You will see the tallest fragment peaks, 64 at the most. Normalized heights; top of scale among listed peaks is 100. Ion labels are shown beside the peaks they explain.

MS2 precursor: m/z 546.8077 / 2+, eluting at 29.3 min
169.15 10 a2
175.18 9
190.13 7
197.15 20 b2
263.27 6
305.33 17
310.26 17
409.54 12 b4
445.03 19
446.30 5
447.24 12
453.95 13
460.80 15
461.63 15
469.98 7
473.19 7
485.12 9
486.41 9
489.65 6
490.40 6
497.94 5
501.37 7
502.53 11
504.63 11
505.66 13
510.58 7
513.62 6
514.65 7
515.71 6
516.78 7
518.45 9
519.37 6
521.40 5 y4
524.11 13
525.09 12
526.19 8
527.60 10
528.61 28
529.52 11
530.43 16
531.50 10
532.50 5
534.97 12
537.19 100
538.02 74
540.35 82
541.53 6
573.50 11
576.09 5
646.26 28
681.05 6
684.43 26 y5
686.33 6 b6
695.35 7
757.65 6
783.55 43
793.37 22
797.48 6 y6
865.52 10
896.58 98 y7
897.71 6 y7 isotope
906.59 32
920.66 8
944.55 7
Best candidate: PVVIYNYPK
ID confidence: low, 45%
Could also be: PVIVYNYPK - very low, 35%
More than one sequence is compatible with the scan.
Neutral mass: 1091.601 Da

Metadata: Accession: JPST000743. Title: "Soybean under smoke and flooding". Digestion: trypsin. Instrument for these spectra: LTQ Orbitrap. Expect fragment mass errors of up to 0.5 m/z.